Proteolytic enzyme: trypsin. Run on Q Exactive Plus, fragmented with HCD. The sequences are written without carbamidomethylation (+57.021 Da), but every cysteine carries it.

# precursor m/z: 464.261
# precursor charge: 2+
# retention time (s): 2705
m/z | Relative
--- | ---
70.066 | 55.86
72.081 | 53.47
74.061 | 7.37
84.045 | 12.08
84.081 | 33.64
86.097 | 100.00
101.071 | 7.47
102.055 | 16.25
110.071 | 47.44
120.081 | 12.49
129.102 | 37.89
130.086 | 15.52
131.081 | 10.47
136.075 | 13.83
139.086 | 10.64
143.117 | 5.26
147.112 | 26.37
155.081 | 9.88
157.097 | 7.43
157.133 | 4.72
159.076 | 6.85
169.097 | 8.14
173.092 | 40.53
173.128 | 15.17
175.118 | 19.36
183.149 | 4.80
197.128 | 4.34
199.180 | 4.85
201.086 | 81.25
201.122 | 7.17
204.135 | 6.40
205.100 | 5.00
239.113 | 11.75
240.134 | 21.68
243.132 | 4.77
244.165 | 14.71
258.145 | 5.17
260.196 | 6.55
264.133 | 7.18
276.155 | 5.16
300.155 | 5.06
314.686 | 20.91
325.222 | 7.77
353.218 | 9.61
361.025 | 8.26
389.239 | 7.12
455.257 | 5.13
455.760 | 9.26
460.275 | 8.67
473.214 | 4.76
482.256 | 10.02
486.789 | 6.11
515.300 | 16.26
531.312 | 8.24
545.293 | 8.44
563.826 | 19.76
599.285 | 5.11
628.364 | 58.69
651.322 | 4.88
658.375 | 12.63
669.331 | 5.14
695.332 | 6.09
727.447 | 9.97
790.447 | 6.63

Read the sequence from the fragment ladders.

The precursor at m/z 464.261 with charge 2+ has a neutral mass of 926.507 Da.

Stepping through the y ions from the C-terminus, beginning from water plus a proton (19.018):
y1 147.112: +128.094 = K
y2 276.155: +129.043 = E
y3 389.239: +113.084 = L/I
y4 460.275: +71.036 = A
y5 531.312: +71.037 = A
y6 628.364: +97.052 = P
Going from the last y ion to the whole peptide (MH+): 299.15 = possibly L/I + W (order not shown)

Start at 1.007 (a proton) and follow the b series from the N-terminus:
b2 201.086: +200.079 = possibly A + E (order not shown)
b3 300.155: +99.069 = V

Combined: (200.079 Da)VPAALEK. These steps give only the mass of each gap. Mass does not tell L from I, so L stands for either.

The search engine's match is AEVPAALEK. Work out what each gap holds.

- AE: calculated 200.080, observed 200.079
The peptide's calculated mass is 926.507 Da.

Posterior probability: 0.99
Labelled peaks: 147.112 (y1) | 276.155 (y2) | 389.239 (y3) | 460.275 (y4) | 531.312 (y5) | 628.364 (y6) | 314.686 (y6^2+) | 201.086 (b2) | 300.155 (b3) | 129.102 (y1-H2O) | 130.086 (y1-NH3) | 258.145 (y2-H2O) | 173.092 (a2) | 455.257 (precursor-H2O^2+) | 169.097 (int PA) | 197.128 (int VP) | 240.134 (int PAA) | 243.132 (int LE) | 353.218 (int PAAL) | 482.256 (int PAALE) | 70.066 (imm(P)) | 72.081 (imm(V)) | 84.045 (imm(E-H2O)) | 84.081 (imm(K-NH3)) | 86.097 (imm(L/I)) | 102.055 (imm(E))